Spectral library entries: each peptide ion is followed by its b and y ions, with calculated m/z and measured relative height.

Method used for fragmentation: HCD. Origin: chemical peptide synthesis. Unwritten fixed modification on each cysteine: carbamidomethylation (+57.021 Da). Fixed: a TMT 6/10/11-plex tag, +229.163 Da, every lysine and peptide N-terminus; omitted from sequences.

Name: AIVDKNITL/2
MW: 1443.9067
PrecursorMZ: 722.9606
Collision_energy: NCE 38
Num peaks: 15
233.150 4 y2
301.207 59 b1
414.291 46 b2
493.326 16 b5(2+)
513.360 23 b3
550.347 100 b6(2+)
606.889 59 b7(2+)
628.387 67 b4
657.413 36 b8(2+)
817.534 37 y5
932.561 15 y6
985.645 1 b5
1031.630 18 y7
1099.688 2 b6
1144.714 11 y8

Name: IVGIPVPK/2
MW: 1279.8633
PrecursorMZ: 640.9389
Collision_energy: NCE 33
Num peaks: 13
343.254 37 b1
376.276 3 y1
442.323 23 b2
473.328 100 y2
499.344 40 b3
572.397 3 y3
612.428 79 b4
669.450 92 y4
709.481 3 b5
782.534 3 y5
808.549 16 b6
839.555 11 y6
938.624 12 y7

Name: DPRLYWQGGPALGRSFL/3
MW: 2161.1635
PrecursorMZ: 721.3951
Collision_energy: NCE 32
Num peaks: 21
279.170 1 y2
299.679 2 b3(2+)
345.197 85 b1
430.753 2 y8(2+)
437.753 2 b5(2+)
530.792 2 b6(2+)
579.325 3 y5
594.822 3 b7(2+)
623.333 3 b8(2+)
651.843 2 b9(2+)
692.409 2 y6
735.888 5 b11(2+)
763.446 1 y7
792.430 3 b12(2+)
820.941 1 b13(2+)
860.499 3 y8
909.494 100 y16(2+)
917.520 1 y9
974.542 6 y10
1102.600 2 y11
1288.680 1 y12